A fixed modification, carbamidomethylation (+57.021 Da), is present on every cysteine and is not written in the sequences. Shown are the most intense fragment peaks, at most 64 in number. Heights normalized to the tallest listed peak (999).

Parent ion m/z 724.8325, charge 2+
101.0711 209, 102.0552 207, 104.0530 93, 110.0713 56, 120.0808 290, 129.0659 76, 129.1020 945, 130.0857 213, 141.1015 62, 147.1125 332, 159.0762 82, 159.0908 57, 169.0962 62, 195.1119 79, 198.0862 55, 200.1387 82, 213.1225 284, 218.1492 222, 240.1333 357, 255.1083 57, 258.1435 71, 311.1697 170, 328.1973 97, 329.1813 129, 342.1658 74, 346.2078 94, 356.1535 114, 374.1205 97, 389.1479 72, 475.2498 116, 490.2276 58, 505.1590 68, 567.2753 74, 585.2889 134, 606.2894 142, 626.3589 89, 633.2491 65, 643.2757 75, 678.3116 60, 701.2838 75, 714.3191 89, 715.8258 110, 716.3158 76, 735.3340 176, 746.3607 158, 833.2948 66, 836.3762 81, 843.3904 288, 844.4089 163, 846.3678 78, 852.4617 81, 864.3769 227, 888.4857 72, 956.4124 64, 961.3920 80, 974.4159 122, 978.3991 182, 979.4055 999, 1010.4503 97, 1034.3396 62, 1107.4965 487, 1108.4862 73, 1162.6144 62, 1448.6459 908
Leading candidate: [Formyl]-LAEKDEEMEQAK, probability 90%
PTMs: formylation on the N-terminus | Bonds covered: 10 of 11 | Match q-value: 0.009 | Precursor neutral mass: 1447.650 Da | Residues whose order the peaks leave open: L1-A2
Fragment annotation: y1 147.1125, y2 218.1492, y3 346.2078, y4 475.2498, y5 606.2894, y6 735.3340, y7 864.3769, y8 979.4055, y9 1107.4965, b2 213.1225, b3 342.1658, b5 585.2889, b8 974.4159, y1-H2O 129.1020, y1-NH3 130.0857, y2-H2O 200.1387, y3-H2O 328.1973, y3-NH3 329.1813, y7-H2O 846.3678, y8-H2O 961.3920, b2-H2O 195.1119, b5-H2O 567.2753, parent-H2O(2+) 715.8258, parent-NH3(2+) 716.3158, parent 1448.6459, internal EK-H2O 240.1333, internal EK 258.1435, internal DEE 374.1205, internal MEQ 389.1479, internal DEEM 505.1590, imm Q 101.0711, imm E 102.0552, imm M 104.0530

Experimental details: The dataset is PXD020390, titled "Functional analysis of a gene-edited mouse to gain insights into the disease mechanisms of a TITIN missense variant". Species: Mus musculus. The proteins underwent trypsin digestion. Instrument: Q Exactive.